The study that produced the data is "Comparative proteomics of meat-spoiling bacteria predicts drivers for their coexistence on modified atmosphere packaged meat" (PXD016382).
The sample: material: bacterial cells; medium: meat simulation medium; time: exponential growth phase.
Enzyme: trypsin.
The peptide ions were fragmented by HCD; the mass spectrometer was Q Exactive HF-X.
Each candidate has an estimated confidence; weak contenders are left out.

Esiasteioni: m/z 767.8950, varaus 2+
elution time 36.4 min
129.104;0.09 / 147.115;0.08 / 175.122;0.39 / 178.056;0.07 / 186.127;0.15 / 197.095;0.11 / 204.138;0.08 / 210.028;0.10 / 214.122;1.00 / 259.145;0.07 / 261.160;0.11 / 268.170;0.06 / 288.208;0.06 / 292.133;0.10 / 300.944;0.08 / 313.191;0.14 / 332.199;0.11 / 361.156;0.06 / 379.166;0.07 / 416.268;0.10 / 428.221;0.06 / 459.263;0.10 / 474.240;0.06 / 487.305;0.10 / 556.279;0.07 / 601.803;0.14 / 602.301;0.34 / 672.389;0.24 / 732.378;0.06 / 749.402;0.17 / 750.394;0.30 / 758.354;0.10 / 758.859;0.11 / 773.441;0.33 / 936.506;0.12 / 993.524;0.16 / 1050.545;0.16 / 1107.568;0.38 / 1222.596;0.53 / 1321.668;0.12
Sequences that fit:
1) VNVDGGGYTGQAGAIR (0.99)
Monoisotopic mass: 1533.7536 Da; Mass error: +14.2 ppm; Matched intensity: 63%; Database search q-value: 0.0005; Taxon: Brochothrix thermosphacta; Neutral mass: 1533.775 Da; Peptide ends: one end was not made by the enzyme
Fragment annotation: 175.12 [y1], 288.21 [y2], 416.27 [y4], 487.31 [y5], 672.39 [y7], 773.44 [y8], 936.51 [y9], 993.52 [y10], 1050.55 [y11], 1107.57 [y12], 1222.60 [y13], 1321.67 [y14], 214.12 [b2], 313.19 [b3], 428.22 [b4], 197.10 [b2-NH3], 186.13 [a2], 379.17 [GGYT internal]